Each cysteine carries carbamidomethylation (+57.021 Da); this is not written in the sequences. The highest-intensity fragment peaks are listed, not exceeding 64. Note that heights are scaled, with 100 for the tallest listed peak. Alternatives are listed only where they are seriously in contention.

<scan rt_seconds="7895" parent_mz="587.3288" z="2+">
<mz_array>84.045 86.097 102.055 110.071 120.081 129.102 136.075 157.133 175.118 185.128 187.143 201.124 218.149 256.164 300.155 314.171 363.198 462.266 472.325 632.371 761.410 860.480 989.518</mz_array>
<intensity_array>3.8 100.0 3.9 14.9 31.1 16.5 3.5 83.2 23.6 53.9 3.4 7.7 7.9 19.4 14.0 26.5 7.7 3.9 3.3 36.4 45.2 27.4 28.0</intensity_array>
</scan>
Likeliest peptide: ALEVEGLVSTR, 0.99
Chemical formula: C50H88N14O18; Calculated monoisotopic mass: 1172.6401 Da; Explained intensity: 81%; Backbone bonds with an ion: 7 of 10; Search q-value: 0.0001; From protein: GntR family transcriptional regulator (PP_0620, Q88Q75); Location: 57-67; Taxon: Pseudomonas putida; Precursor neutral mass: 1172.643 Da
Peak assignments: [(84.045, "immonium E-H2O"), (86.097, "immonium L/I"), (102.055, "immonium E"), (157.133, "a2"), (175.118, "y1"), (185.128, "b2"), (300.155, "int. EGL"), (314.171, "b3"), (363.198, "y3"), (462.266, "y4"), (632.371, "y6"), (761.410, "y7"), (860.480, "y8"), (989.518, "y9")]

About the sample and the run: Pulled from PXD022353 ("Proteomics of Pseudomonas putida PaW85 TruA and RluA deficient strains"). The sample was sourced from Pseudomonas putida KT2440. Experimental condition: strain: PaW85 (KT2440 isogenic); material: whole cells; genotype: rluA deletion; medium: M9 glucose + casamino acids; time: mid-log phase. Digestion protease: trypsin. The instrument used was LTQ Orbitrap XL.